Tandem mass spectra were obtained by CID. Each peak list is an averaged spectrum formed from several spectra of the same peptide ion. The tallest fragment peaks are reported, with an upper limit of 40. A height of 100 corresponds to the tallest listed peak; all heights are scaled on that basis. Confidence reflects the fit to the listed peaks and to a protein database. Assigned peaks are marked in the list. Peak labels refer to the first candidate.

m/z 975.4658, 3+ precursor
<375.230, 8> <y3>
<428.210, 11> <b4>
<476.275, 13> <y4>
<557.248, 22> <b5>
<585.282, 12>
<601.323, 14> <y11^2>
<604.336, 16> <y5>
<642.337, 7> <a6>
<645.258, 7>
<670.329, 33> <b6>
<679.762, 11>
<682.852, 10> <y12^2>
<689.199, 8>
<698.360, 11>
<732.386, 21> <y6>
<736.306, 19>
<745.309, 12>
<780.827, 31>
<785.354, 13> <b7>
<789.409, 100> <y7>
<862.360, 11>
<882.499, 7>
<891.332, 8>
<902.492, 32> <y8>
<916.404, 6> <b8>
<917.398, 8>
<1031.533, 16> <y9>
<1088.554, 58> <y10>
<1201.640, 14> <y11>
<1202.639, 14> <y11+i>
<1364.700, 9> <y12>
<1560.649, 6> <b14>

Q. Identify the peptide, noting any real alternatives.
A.
  AQVEEIDMDEESLAYLGEIGQQTSLR (firm)

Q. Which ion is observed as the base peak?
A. mz=789.409; ion=y7; description=the last 7 residues (GQQTSLR), charge 1+